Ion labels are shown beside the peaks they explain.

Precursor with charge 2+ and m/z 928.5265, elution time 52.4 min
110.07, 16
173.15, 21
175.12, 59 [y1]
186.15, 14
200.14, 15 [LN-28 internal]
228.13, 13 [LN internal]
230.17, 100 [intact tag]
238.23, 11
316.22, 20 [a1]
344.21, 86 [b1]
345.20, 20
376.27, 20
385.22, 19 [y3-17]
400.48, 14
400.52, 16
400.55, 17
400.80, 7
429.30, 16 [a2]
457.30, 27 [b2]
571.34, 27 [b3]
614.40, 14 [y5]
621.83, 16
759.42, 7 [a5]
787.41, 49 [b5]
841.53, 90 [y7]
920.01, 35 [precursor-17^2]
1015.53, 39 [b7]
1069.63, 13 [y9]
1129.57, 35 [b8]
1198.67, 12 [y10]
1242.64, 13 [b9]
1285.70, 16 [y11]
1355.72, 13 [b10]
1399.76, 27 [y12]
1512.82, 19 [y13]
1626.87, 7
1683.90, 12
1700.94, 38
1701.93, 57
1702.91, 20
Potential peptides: {"[TMT6plex]-NLNSEIDNILVNLR": "99%"}
PTMs: a TMT 6/10/11-plex tag on the N-terminus; Monoisotopic mass: 1855.0366 Da; Precursor mass error: +1.0 ppm; Intensity explained: 71%; Bond coverage: 10 of 13; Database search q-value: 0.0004; Source protein: Trifunctional enzyme subunit alpha, mitochondrial (Hadha, Q64428); Protein positions: 647-660; Observed mass: 1855.038 Da; Stretches of unproven order: I6-D7, V11-L13

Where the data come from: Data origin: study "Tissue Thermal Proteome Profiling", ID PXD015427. organism=Rattus norvegicus. Digestion protease: trypsin. The spectra come from Q Exactive, and fragmentation was by HCD.